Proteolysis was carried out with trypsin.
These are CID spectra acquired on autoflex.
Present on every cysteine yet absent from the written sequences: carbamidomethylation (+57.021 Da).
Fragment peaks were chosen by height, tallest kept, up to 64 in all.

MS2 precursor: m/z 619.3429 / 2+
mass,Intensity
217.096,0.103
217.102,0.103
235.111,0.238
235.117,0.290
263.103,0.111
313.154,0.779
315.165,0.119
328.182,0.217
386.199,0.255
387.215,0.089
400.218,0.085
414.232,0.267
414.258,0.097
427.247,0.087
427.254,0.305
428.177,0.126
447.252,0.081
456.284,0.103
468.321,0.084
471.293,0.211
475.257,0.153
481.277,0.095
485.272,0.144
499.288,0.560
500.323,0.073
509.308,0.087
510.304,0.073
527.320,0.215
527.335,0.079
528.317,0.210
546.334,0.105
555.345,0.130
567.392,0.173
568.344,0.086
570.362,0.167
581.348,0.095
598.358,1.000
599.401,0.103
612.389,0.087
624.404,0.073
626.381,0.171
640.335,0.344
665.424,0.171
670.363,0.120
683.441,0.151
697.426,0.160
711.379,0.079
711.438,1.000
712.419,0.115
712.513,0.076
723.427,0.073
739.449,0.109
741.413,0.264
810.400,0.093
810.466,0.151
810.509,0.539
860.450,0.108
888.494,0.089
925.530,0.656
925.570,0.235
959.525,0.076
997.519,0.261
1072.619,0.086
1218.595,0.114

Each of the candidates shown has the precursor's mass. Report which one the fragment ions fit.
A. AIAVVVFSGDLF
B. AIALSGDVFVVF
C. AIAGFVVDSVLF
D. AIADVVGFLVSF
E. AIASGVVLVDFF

AIASGVVLVDFF, candidate E.

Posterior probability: 0.99
Marked peaks: 263.103 DF internal, 313.154 y2, 315.165 ASGV internal, 400.218 b5, 427.254 VLVD internal, 428.177 y3, 471.293 a6, 475.257 LVDF internal, 481.277 b6-H2O, 499.288 b6, 570.362 a7, 598.358 b7, 640.335 y5, 683.441 a8, 711.438 b8, 810.509 b9, 925.530 b10, 1072.619 b11